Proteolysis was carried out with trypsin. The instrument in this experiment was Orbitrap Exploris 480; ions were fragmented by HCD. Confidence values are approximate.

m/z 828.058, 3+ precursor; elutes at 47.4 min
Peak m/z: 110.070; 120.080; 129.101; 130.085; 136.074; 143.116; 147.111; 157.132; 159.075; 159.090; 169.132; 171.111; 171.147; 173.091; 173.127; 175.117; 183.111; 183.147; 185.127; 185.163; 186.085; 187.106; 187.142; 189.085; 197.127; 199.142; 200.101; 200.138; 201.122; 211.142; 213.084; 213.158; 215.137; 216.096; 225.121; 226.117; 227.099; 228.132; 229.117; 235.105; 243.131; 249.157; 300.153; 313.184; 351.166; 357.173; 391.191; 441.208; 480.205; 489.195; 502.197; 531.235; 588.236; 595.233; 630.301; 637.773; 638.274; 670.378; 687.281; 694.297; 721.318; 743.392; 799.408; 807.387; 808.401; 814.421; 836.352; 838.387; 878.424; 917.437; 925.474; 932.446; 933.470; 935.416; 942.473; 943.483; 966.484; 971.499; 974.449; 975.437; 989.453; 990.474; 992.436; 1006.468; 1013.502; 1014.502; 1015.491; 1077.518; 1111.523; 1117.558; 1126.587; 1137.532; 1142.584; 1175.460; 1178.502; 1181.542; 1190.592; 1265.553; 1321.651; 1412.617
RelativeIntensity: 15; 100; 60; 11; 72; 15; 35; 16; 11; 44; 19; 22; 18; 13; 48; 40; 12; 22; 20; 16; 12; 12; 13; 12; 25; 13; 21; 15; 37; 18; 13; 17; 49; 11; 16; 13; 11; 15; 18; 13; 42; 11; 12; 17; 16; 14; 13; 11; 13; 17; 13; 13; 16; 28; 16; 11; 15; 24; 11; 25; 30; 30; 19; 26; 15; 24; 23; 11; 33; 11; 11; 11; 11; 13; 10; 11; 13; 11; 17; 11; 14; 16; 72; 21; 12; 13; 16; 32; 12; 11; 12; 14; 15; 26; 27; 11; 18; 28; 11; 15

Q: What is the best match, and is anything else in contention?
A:
  TSDNAGDGTTTATVLAQAIVDEGM[Oxidation]K (0.99)

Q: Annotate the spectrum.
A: y1-H2O at 129.101; y1-NH3 at 130.085; y1 at 147.111; b2 at 189.085; y3 at 351.166; y4 at 480.205; b5 at 489.195; y5-CH4SO at 531.235; y5 at 595.233; y6-CH4SO at 630.301; y6 at 694.297; y7 at 807.387; y8-CH4SO at 814.421; y8 at 878.424; y9-CH4SO at 942.473; y9-CH4SO isotope at 943.483; y9-NH3 at 989.453; y9 at 1006.468; y10 at 1077.518; b13-H2O at 1175.460; y11 at 1190.592

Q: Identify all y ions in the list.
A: y1, y3, y4, y5, y6, y7, y8, y9, y10 and y11.

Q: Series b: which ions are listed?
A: b2 and b5.

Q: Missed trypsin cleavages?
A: It has none.

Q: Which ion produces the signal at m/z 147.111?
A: m/z 147.111 is identified as y1, representing the last residue (K), charge 1+.